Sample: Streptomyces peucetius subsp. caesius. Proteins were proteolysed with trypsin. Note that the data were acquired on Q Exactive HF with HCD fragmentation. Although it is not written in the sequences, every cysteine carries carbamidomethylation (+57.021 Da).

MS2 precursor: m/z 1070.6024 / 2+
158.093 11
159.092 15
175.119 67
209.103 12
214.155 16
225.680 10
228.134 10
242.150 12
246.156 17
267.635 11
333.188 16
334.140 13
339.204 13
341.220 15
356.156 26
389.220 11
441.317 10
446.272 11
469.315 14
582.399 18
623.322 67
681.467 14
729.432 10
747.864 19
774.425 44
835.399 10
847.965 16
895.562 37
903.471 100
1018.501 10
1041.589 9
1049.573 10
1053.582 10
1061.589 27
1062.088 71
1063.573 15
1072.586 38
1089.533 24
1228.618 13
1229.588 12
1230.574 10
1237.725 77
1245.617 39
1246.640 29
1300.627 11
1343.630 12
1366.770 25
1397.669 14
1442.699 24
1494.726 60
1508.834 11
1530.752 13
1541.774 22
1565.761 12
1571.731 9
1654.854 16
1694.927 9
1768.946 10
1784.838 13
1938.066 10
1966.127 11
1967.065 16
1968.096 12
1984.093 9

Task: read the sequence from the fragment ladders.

The neutral mass calculated from the precursor m/z 1070.6024 and charge 2+ is 2139.190 Da.

Here is the y series, read from the C-terminus and starting from water plus a proton (19.018):
y1 175.119: +156.101 = R
y2 246.156: +71.037 = A
y3 333.188: +87.032 = S
y4 446.272: +113.084 = L/I
y ion 774.425: +328.153 = a gap that this step does not resolve
y ion 903.471: +129.046 = E
y ion 1018.501: +115.030 = D
y ion 1089.533: +71.032 = A
Remainder from the last y ion to MH+: 1050.66 = a gap that this step does not resolve

Take a proton (1.007) as the start and read the b series from the N-terminus:
b ion 469.315: +468.308 = a gap that this step does not resolve
b ion 582.399: +113.084 = L/I
b ion 681.467: +99.068 = V
b ion 895.562: +214.095 = a gap consistent with D + V
b ion 1237.725: +342.163 = a gap consistent with R + W
b ion 1366.770: +129.045 = E
b ion 1508.834: +142.064 = possibly A + A
b ion 1694.927: +186.093 = W

b 895.562 plus y 1089.533 differs from the neutral mass plus two protons by 156.11 = R

These steps get as far as <468.308>LV<214.095>RADE<142.064>WLSAR, leaving the gaps open. Each L may be isoleucine.

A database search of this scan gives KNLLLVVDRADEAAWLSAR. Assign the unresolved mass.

468.308 = KNLL (calculated 468.306)
214.095 = VD (calculated 214.095)
142.064 = AA (calculated 142.074)
Peptide mass: 2139.180 Da (calculated).

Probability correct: 0.99
Ion assignments:
158.093 y(1)-NH3
159.092 W immonium
175.119 y(1)
228.134 int NL
246.156 y(2)
333.188 y(3)
339.204 b(3)-NH3
341.220 int NLL
441.317 a(4)
446.272 y(4)
469.315 b(4)
582.399 b(5)
623.322 y(11)^2
681.467 b(6)
774.425 y(7)
847.965 b(15)^2
895.562 b(8)
903.471 y(8)
1018.501 y(9)
1061.589 precursor-H2O^2
1062.088 precursor-NH3^2
1089.533 y(10)
1228.618 y(11)-NH3
1237.725 b(11)
1343.630 y(12)-NH3
1366.770 b(12)
1442.699 y(13)-NH3
1508.834 b(14)
1541.774 y(14)-NH3
1654.854 y(15)-NH3
1694.927 b(15)